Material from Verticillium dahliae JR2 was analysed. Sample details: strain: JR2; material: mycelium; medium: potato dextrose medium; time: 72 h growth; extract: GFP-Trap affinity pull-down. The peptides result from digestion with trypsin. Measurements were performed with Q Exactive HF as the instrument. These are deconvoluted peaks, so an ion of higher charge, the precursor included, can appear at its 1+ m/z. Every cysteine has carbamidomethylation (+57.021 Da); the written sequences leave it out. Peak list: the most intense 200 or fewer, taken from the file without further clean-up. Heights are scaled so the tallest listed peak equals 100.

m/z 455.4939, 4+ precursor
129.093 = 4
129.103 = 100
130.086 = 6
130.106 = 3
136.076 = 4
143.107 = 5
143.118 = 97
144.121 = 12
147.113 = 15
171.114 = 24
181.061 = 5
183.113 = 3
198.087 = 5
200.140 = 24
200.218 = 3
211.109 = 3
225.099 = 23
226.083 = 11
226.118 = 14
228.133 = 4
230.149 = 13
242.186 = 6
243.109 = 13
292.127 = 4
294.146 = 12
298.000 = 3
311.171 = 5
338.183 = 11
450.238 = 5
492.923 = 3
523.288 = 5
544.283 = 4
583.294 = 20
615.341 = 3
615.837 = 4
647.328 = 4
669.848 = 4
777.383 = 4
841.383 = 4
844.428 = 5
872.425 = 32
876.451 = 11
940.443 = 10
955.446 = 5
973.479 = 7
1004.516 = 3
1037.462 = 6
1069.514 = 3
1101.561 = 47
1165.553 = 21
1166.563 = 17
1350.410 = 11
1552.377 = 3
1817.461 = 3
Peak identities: 129.103: y1-H2O+ | 143.118: a2+ | 1101.561: y9-CH4SO+ | 171.114: b2+ | 1165.553: y9+ | 583.294: y9++ | 1166.563: y9+ iso1 | 147.113: y1+ | 230.149: y2-CH4SO+ | 144.121: a2+ iso1 | 294.146: y2+ | 876.451: y7-CH4SO+ | 940.443: y7+ | 130.086: y1-NH3+ | 777.383: y6-CH4SO+ | 647.328: y10++ | 841.383: y6+ | 130.106: y1-H2O+ iso1 | 1004.516: y8-CH4SO+
Hits:
1. AVQNIKPQVDRFEM(+15.99)K | 0.99
Modifications: oxidation on M14 | Formula: C79H131N23O24S | Matched intensity: 63% | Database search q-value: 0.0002 | From protein: Adenosylhomocysteinase (BJF96_g5168, A0A2J8F7L7) | Taxon: Verticillium dahliae